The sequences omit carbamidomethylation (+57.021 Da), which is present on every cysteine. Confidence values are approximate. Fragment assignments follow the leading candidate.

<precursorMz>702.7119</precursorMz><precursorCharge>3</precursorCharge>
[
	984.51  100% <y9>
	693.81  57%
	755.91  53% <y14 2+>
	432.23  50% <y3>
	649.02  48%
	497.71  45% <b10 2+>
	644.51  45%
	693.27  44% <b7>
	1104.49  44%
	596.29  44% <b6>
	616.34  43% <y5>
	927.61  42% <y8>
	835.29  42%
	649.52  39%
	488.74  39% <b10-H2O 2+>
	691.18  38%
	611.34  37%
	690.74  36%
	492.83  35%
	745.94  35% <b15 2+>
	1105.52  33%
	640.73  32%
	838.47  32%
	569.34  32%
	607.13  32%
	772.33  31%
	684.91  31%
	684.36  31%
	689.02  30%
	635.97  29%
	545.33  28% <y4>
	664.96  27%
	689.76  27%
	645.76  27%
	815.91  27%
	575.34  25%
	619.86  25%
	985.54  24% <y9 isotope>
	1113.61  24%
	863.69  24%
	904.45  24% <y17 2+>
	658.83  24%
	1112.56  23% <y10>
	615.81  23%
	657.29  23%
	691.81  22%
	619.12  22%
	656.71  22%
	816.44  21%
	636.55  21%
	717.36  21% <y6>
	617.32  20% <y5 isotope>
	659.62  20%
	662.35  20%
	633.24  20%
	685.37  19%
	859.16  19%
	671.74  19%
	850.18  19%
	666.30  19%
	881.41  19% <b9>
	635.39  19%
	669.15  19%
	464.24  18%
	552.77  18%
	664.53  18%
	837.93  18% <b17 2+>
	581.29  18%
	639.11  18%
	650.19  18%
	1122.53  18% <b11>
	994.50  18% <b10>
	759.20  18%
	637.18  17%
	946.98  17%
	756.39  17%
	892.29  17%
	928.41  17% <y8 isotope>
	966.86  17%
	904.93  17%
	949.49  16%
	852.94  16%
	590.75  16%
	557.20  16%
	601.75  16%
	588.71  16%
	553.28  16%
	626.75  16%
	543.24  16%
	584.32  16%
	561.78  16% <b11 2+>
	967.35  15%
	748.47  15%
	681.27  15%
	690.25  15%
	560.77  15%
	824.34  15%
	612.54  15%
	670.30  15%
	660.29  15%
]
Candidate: QVAPAEPTSIQGPLTALQER
Confidence: confident
Molecular formula: C91H152N26O31
Mass error: +1.0 ppm
Cleavages seen: 11 of 19
Source protein: Arrestin-C (Arr3, Q9EQP6)
Protein's organism: Mus musculus
Order not shown by the fragments: Q1-A3, P4-E6, T8-S9, P13-L14, Q18-R20

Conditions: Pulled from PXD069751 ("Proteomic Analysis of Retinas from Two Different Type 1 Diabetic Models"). Species: Mus musculus. Experimental condition: material: retina. The peptides result from digestion with trypsin. Instrument used: Orbitrap Eclipse. Fragmentation used: CID. Fragment m/z values are accurate only to about 0.5.